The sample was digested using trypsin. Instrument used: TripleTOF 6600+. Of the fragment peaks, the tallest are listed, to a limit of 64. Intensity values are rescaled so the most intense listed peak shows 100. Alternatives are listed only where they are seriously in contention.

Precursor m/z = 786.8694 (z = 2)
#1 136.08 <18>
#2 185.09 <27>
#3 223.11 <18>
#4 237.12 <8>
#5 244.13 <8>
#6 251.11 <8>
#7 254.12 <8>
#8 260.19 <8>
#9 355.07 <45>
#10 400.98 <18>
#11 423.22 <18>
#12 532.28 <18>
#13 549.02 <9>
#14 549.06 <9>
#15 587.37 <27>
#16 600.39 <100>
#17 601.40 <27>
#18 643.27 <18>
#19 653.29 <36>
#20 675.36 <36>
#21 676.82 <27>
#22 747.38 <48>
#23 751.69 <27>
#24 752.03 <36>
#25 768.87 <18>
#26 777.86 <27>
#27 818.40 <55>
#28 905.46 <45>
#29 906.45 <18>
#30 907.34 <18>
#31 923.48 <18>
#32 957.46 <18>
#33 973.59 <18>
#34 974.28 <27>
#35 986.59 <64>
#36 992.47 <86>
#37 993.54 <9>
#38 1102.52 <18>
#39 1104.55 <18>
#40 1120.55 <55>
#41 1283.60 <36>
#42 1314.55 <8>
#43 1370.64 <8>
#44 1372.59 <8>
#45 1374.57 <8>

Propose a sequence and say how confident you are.
TTSYQSSATNAATNR (confident)

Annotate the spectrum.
{"532.28": "y5", "747.38": "y7", "818.40": "y8", "905.46": "y9", "992.47": "y10", "1120.55": "y11", "1283.60": "y12", "1370.64": "y13", "1102.52": "y11-H2O", "676.82": "y13-H2O++", "185.09": "b2-H2O", "777.86": "parent-H2O++", "244.13": "internal-AAT", "136.08": "imm. Y"}

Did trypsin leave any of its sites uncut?
No, none.

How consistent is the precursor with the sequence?
The error is +4.2 ppm relative to the theoretical m/z of 786.8661.